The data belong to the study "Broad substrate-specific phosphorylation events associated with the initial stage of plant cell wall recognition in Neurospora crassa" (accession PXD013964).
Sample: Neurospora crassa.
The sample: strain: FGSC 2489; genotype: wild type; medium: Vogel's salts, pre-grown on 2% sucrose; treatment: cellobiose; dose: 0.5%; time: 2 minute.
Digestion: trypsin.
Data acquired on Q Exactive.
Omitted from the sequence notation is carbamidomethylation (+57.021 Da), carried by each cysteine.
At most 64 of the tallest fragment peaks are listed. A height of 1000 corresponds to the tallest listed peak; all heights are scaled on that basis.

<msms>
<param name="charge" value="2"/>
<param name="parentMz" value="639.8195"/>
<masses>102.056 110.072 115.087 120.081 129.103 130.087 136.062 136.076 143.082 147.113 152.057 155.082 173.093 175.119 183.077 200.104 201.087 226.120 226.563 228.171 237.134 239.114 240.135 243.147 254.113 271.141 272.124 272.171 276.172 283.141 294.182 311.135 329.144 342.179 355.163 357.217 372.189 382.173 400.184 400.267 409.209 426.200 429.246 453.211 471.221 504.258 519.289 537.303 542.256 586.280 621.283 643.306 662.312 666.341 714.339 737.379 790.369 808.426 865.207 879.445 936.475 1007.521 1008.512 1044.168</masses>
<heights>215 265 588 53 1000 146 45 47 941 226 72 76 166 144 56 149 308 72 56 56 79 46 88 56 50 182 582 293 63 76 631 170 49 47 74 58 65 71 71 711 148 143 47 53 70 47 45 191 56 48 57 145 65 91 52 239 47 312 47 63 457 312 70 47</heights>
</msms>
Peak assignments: 147.11 is y1 +K | 294.18 is y2 +F | 409.21 is y3 +D | 537.30 is y4 +K | 666.34 is y5 +E | 737.38 is y6 +A | 808.43 is y7 +A | 879.45 is y8 +A | 936.48 is y9 +G | 1007.52 is y10 +A | 504.26 is y10^2+ | 143.08 is b2 +AA | 272.12 is b3 +E | 400.18 is b5 +AG | 471.22 is b6 +A | 542.26 is b7 +A | 129.10 is y1-H2O | 130.09 is y1-NH3 | 276.17 is y2-H2O | 519.29 is y4-H2O | 254.11 is b3-H2O | 382.17 is b5-H2O | 453.21 is b6-H2O | 115.09 is a2 | 372.19 is a5 | 173.09 is internal AE-CO | 183.08 is internal AE-H2O | 200.10 is internal AGA | 201.09 is internal AE | 271.14 is internal AGAA | 329.14 is internal AEAG | 102.06 is E immonium | 120.08 is F immonium
Ranking:
- AAEAGAAAEKDFK, probability 99%
Mods: none | Monoisotopic mass: 1277.6252 Da | Share of listed intensity explained: 70% | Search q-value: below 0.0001 | Protein: inositol-3-phosphate synthase (inl, Q1K6Y9) | Location: 467-479 | Taxon: Neurospora crassa | Neutral mass: 1277.624 Da | Order not fixed by the main ion series: none